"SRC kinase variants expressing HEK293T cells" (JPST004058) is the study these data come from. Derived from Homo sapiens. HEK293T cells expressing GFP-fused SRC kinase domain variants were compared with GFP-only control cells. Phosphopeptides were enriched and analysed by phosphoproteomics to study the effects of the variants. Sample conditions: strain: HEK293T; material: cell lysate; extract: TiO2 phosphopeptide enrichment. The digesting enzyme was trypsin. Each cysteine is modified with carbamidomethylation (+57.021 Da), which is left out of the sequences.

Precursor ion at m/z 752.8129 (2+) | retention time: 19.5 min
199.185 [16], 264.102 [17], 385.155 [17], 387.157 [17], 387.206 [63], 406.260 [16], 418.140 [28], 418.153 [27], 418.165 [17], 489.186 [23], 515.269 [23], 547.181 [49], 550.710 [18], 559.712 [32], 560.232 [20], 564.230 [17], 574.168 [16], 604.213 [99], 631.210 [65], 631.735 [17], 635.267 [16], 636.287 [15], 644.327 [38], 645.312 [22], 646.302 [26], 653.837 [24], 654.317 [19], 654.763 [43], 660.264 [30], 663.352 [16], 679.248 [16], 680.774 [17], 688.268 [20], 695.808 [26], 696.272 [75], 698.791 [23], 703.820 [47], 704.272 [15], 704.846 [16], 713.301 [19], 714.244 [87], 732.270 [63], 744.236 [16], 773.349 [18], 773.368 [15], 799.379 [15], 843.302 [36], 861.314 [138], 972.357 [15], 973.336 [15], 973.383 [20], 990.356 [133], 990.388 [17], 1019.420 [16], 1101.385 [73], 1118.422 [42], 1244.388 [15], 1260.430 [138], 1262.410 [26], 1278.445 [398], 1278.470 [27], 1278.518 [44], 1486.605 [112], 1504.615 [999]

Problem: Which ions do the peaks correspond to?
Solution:
y2: 418.153
y3: 489.186
y4: 604.213
y5: 732.270
y6: 861.314
y7: 990.356
y8: 1118.422
y8^2: 559.712
y9: 1278.445
y10^2: 696.272
b3: 387.206
b4: 515.269
b6: 773.349
y6-H2O: 843.302
y7-H2O: 972.357
y7-NH3: 973.336
y8-NH3: 1101.385
y8-H2O^2: 550.710
y9-H2O: 1260.430
y9-NH3^2: 631.210
precursor-H3PO4^2: 703.820
precursor: 1504.615
int(CQE): 418.140
int(CQEE): 547.181

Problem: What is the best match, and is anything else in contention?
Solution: ILCQEEQDAY[+79.9663]R [99%]

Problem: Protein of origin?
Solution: Lys-63-specific deubiquitinase BRCC36 (BRCC3, P46736), residues 238 to 248.

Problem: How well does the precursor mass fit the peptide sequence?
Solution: The m/z should be 752.8105 in theory, so the error is +3.1 ppm.

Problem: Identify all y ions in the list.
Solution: y2, y3, y4, y5, y6, y7, y8, y9 and y10.